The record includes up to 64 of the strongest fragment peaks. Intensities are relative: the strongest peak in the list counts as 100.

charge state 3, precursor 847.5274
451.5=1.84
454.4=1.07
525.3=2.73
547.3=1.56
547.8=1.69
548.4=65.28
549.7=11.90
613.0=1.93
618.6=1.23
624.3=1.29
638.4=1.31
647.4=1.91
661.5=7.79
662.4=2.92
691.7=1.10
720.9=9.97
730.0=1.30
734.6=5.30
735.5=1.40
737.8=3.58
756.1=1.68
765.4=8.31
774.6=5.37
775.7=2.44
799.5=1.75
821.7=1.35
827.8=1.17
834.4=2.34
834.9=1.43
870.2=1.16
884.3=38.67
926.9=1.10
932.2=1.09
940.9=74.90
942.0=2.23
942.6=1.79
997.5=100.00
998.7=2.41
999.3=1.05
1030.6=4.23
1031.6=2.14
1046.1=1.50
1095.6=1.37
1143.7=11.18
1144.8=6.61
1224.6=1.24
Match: [TMTpro]-VTIAQGGVLPN[Deamidated]IQAVLLPK[TMTpro] (prob. 60%) or [TMTpro]-VTIAQGGVLPNIQ[Deamidated]AVLLPK[TMTpro] (prob. 20%) or [TMTpro]-VTIAQ[Deamidated]GGVLPNIQAVLLPK[TMTpro] (prob. 15%)
The fragments leave the site open.
Observed mass: 2539.560 Da
Peak assignments (top candidate): b17^2+ at 997.5, b16^2+ at 940.9, y2 at 548.4, b15^2+ at 884.3, b9 at 1143.7, y3 at 661.5, b9 iso1 at 1144.8, y4 at 774.6, b8 at 1030.6, y3 iso1 at 662.4, y4 iso1 at 775.7, b8 iso1 at 1031.6

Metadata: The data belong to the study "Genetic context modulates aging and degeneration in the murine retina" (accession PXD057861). Species of origin: Mus musculus. The sample: material: retina; mixed conditions: nine mouse strains at 4, 12 and 18 months, both sexes, plus pooled carrier channel. The proteins underwent trypsin digestion. Spectra from Orbitrap Eclipse, fragmentation method CID. Fragment tolerance: 0.5 m/z.